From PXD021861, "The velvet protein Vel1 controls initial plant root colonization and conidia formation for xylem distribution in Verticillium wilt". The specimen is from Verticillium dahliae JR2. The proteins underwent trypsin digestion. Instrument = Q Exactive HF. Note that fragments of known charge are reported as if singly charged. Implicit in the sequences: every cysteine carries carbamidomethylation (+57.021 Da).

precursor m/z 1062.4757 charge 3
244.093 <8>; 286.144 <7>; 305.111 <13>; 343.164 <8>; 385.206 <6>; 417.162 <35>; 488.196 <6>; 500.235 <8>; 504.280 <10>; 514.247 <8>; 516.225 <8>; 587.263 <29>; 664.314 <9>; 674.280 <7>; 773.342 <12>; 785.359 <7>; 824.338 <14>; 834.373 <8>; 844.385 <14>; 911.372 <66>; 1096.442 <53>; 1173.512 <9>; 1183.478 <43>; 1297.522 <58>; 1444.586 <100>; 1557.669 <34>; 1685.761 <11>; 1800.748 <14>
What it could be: {"SDVDVAWAAEEIVDGAIFNSGQSCCSIER": "99%"}
Chemical formula: C133H205N37O50S2 | Mass error: -0.8 ppm
Assigned peaks: 504.28 is y4, 664.31 is y5 +C, 824.34 is y6 +C, 911.37 is y7 +S, 1096.44 is y9 +GQ, 1183.48 is y10 +S, 1297.52 is y11 +N, 1444.59 is y12 +F, 1557.67 is y13 +I, 1685.76 is y15 +GA, 1800.75 is y16 +D, 417.16 is b4, 516.23 is b5 +V, 587.26 is b6 +A, 773.34 is b7 +W, 844.39 is b8 +A, 1173.51 is b11 +AEE, 834.37 is y15-H2O²⁺, 244.09 is int(DGA), 385.21 is int(VDVA)